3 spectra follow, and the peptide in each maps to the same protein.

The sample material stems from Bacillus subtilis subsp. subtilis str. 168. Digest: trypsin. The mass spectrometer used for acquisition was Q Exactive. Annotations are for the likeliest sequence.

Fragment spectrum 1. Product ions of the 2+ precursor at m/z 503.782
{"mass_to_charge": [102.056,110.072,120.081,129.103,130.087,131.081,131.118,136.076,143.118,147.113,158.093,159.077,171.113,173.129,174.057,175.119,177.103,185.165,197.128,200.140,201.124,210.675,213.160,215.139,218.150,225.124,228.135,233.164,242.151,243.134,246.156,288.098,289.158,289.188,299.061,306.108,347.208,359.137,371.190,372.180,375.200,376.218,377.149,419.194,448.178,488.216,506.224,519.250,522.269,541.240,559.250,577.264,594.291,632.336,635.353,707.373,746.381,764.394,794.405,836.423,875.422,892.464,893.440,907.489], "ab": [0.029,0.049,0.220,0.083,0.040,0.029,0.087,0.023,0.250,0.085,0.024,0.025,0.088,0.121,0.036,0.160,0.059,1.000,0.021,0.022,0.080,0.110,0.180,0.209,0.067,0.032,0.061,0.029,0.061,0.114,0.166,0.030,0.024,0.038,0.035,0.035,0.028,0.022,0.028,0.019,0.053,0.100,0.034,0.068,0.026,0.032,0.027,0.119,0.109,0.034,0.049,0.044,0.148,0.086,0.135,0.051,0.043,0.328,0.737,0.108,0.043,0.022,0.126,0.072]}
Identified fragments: 147.11 y1 +K, 218.15 y2 +A, 289.19 y3 +A, 376.22 y4 +S, 594.29 y5 +W(+31.99), 707.37 y6 +I, 794.41 y7 +S, 907.49 y8 +I, 213.16 b2 +VI, 129.10 y1-H2O, 130.09 y1-NH3, 200.14 y2-H2O, 201.12 y2-NH3, 577.26 y5-NH3, 185.17 a2, 131.08 internal-SA-CO, 159.08 internal-SA, 288.10 internal-W(+31.99)S-H2O, 306.11 internal-W(+31.99)S, 359.14 internal-W(+31.99)SA-H2O, 377.15 internal-W(+31.99)SA, 419.19 internal-SIW(+31.99), 506.22 internal-SIW(+31.99)S
Peptide call: VISIW(+31.99)SAAK (probable)

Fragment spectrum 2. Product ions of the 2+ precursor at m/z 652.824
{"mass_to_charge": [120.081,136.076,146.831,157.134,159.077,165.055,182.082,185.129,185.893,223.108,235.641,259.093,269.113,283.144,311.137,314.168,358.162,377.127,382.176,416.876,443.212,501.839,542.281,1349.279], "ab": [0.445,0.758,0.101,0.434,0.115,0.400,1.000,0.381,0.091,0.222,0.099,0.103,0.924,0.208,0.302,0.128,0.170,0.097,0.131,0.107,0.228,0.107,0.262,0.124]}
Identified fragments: 182.08 y1 +Y, 269.11 y2 +S, 185.13 b2 +AL, 314.17 b3 +E, 443.21 b4 +E, 542.28 b5 +V, 157.13 a2, 159.08 internal-AS, 259.09 internal-EE, 283.14 internal-YF-CO, 311.14 internal-YF, 358.16 internal-EEV, 382.18 internal-YFA, 120.08 imm. F, 136.08 imm. Y
Peptide call: ALEEVIYFASY (confident)

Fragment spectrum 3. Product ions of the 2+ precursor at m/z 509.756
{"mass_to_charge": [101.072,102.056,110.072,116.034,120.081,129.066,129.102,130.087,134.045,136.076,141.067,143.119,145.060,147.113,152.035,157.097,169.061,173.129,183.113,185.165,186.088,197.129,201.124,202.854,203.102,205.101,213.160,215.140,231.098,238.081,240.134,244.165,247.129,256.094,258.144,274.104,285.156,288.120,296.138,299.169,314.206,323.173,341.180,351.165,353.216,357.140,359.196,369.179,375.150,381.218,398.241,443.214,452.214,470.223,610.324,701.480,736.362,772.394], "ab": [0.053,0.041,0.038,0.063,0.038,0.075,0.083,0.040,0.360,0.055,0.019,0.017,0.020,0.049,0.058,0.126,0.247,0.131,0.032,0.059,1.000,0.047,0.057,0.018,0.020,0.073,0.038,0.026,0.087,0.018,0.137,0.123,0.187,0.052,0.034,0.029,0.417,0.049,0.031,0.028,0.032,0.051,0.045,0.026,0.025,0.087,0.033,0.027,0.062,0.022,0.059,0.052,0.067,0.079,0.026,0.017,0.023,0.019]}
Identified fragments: 134.05 y1 +D, 247.13 y2 +I, 186.09 b2 +GQ, 285.16 b3 +V, 398.24 b4 +L, 116.03 y1-H2O, 169.06 b2-NH3, 381.22 b4-NH3, 610.32 b6-H2O, 145.06 internal-GS, 173.13 internal-SI-CO, 183.11 internal-SI-H2O, 185.17 internal-VL-CO, 197.13 internal-LT-H2O, 201.12 internal-SI, 203.10 internal-TE-CO, 213.16 internal-VL, 215.14 internal-LT, 231.10 internal-TE, 240.13 internal-GSI-H2O, 256.09 internal-EGS-H2O, 258.14 internal-GSI, 274.10 internal-EGS, 288.12 internal-TEG, 314.21 internal-VLT, 375.15 internal-TEGS, 101.07 imm. Q, 102.06 imm. E
Peptide call: GQVLTEGSID (confident)

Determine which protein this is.
DNA-directed RNA polymerase subunit beta' (rpoC, P37871).

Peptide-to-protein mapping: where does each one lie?
ALEEVIYFASY (124-134), VISIWSAAK (701-709), GQVLTEGSID (1021-1030).

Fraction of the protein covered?
That is 30 of 1199 residues, so 3%.